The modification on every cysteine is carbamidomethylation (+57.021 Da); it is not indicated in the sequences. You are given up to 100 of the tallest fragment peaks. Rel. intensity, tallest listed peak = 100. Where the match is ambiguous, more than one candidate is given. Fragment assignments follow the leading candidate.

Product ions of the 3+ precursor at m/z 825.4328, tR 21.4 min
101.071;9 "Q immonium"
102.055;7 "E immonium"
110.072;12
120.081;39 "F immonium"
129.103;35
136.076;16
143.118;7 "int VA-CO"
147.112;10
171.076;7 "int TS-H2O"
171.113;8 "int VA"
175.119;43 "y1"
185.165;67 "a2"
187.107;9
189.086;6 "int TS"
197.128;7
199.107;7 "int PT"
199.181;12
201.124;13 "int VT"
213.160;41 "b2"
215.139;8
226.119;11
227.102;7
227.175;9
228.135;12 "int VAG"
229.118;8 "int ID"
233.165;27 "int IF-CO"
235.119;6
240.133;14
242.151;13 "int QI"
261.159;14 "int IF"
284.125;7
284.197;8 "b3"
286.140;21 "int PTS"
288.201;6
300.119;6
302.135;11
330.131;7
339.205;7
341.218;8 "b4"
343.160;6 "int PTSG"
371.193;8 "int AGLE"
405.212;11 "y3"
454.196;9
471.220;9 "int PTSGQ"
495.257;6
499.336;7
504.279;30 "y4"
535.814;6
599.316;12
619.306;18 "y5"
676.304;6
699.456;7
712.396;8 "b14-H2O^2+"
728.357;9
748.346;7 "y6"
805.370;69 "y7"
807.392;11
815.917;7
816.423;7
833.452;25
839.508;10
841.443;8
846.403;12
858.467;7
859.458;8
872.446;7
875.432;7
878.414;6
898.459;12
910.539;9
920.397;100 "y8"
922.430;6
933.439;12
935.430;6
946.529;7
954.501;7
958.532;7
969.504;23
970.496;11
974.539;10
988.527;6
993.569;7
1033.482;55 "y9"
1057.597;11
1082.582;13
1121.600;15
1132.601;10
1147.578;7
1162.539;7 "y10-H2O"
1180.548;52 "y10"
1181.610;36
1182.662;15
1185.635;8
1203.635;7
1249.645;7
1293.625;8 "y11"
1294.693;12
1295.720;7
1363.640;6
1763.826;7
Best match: LVAGLEKPTSGQIFIDGEDVTER
ID confidence: very high
Mods: none; Theoretical neutral mass: 2473.2700 Da; Explained intensity: 53%; Cleavages seen: 13 of 22; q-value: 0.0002; Source protein: Fe(3+) ions import ATP-binding protein FbpC (fbpC, Q9KLQ5); Location: 51-73; Organism: Vibrio cholerae; Stretches of unproven order: L1-V2, L5-Q12, T21-E22

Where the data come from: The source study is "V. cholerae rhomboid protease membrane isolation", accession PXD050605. Species sampled: Vibrio cholerae O1 biovar El Tor str. N16961. Experimental condition: strain: N16961; material: membrane fraction; fraction: gel band 10. Cleaved with trypsin. Acquisition instrument: Orbitrap Fusion Lumos.